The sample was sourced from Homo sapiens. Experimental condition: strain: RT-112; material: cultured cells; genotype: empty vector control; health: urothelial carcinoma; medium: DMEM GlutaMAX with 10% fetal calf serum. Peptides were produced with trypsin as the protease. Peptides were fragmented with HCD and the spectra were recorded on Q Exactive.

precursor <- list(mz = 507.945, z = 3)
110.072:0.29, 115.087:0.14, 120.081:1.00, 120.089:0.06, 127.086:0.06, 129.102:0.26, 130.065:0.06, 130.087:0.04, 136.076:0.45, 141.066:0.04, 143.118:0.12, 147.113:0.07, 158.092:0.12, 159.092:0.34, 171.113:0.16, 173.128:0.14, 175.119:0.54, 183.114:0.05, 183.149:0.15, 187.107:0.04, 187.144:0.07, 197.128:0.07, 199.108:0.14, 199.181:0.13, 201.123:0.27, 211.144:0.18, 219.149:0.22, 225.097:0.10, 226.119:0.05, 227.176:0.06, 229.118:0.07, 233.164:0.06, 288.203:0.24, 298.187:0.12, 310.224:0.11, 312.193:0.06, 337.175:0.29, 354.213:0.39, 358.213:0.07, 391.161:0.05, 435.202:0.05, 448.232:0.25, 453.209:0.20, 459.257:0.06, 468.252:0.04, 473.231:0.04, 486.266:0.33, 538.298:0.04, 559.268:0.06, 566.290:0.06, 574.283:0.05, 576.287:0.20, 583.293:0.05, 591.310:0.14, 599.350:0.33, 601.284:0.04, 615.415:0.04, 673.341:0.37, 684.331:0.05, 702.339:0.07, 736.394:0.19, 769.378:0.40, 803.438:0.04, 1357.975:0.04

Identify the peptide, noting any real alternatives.
  DLSHILGIPQSWR (0.99)

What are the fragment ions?
110.072 is imm. H | 158.092 is y1-NH3 | 159.092 is imm. W | 175.119 is y1 | 201.123 is a2 | 229.118 is b2 | 337.175 is y5^2+ | 435.202 is b4-H2O | 448.232 is y3 | 453.209 is b4 | 538.298 is a5 | 559.268 is y4-NH3 | 566.290 is b5 | 576.287 is y4 | 673.341 is y5 | 736.394 is b7

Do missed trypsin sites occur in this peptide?
No missed sites.

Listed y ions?
y1, y3, y4 and y5.

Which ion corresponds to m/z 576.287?
That's y4 at m/z 576.287, in other words the last 4 residues (QSWR), charge 1+.

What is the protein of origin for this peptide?
E3 ubiquitin-protein ligase RNF213 (RNF213, Q63HN8), residues 661 to 673.